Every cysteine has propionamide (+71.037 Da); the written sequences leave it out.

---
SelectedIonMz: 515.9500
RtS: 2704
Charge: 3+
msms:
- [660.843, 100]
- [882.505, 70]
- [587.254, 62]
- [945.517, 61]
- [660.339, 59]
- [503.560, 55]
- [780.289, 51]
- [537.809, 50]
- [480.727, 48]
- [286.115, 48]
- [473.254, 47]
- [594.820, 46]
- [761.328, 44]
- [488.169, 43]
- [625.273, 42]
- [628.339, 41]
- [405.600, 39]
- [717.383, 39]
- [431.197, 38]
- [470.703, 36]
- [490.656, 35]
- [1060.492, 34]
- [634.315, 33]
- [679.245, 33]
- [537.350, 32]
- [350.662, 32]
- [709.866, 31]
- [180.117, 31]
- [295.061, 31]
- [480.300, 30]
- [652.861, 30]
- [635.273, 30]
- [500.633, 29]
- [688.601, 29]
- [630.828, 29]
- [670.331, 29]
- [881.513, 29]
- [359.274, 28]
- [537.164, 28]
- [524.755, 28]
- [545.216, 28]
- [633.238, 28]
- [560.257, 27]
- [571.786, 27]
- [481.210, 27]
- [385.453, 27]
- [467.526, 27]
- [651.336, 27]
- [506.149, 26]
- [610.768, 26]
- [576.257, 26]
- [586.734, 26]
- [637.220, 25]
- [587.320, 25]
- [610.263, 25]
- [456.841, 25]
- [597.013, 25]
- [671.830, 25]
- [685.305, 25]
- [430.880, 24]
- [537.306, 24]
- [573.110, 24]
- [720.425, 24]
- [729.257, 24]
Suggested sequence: ILMDKPEM(ox)NVVLK
Match confidence: 0.90
Modified residues: oxidation on M8
Molecular formula: C68H120N16O20S2
Theoretical neutral mass: 1544.8306 Da
Precursor mass error: -1.6 ppm
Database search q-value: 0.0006
Taxon: Homo sapiens
Neutral mass: 1544.828 Da
Fragment ions:
| m/z | ion |
|---|---|
| 945.517 | y8 |
| 473.254 | y8^2+ |
| 537.306 | y9^2+ +K |
| 594.820 | y10^2+ +D |
| 660.339 | y11^2+ +M |
| 881.513 | y8-CH4SO |
| 628.339 | y11-CH4SO^2+ |
| 651.336 | y11-H2O^2+ |

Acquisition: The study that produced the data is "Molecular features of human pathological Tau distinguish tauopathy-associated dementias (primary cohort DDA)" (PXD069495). The sample originates from Homo sapiens. Conditions of this sample: material: cerebral cortex; clinical group: chronic traumatic encephalopathy; extract: sarkosyl-insoluble fraction. Digestion was done with trypsin. These spectra were measured on timsTOF Pro.